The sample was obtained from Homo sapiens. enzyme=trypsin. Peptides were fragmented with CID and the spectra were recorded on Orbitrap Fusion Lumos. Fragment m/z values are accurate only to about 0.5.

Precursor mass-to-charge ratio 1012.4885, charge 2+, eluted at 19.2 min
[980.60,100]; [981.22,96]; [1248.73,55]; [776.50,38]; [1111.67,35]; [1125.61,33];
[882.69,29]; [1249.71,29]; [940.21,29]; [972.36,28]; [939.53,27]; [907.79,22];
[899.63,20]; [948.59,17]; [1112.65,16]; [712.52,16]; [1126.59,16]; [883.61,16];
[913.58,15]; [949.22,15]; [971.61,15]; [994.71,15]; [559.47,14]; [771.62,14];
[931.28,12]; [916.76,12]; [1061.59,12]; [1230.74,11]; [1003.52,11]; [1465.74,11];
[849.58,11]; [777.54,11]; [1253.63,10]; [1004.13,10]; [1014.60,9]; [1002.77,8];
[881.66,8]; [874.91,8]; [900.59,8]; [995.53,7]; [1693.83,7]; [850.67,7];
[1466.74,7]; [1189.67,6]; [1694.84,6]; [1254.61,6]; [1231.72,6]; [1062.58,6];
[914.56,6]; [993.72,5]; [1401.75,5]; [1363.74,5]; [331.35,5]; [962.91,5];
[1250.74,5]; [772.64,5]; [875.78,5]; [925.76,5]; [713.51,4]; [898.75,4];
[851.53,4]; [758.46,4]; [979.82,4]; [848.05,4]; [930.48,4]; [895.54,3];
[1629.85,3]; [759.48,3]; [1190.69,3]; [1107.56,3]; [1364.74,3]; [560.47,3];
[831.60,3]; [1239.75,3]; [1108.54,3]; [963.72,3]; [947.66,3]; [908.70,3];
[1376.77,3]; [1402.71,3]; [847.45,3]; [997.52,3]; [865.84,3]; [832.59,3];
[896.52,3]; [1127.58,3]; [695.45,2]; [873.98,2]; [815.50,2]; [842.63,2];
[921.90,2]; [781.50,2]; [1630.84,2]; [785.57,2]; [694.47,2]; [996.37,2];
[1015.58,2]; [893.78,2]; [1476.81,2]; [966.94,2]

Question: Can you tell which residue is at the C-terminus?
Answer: Lysine (K)

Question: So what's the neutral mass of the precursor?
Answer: A neutral mass of 2022.962 Da follows from (m/z − 1.00728) × 2.

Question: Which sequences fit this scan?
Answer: KM[Oxidation]NGTLDHPDQPDLDAIK
Posterior probability: 99%
Other contenders: n/a

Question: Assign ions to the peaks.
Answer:
m/z 331.35: y3
m/z 559.47: y5
m/z 560.47: y5 M+1
m/z 758.46: b7-H2O
m/z 771.62: y7
m/z 772.64: y7 M+1
m/z 776.50: b7
m/z 777.54: b7 M+1
m/z 881.66: y8-H2O
m/z 895.54: b8-H2O
m/z 899.63: y8
m/z 900.59: y8 M+1
m/z 913.58: b8
m/z 914.56: b8 M+1
m/z 939.53: b17²⁺ or y17-H2O²⁺
m/z 948.59: y17²⁺
m/z 997.52: y9-NH3
m/z 1003.52: p-H2O²⁺
m/z 1014.60: y9
m/z 1015.58: y9 M+1
m/z 1107.56: b10-H2O
m/z 1111.67: y10
m/z 1112.65: y10 M+1
m/z 1125.61: b10
m/z 1126.59: b10 M+1
m/z 1230.74: y11-H2O
m/z 1248.73: y11
m/z 1249.71: y11 M+1
m/z 1253.63: b11
m/z 1254.61: b11 M+1
m/z 1363.74: y12
m/z 1364.74: y12 M+1
m/z 1465.74: b13
m/z 1466.74: b13 M+1
m/z 1476.81: y13
m/z 1693.83: b15
m/z 1694.84: b15 M+1

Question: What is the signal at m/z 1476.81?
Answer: It is y13 at m/z 1476.81: the last 13 residues (LDHPDQPDLDAIK), charge 1+.

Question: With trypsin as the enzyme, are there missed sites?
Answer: Yes, 1: after K1.

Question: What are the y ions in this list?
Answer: y3, y5, y7, y8, y9, y10, y11, y12, y13 and y17.

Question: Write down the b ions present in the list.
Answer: b7, b8, b10, b11, b13 and b15.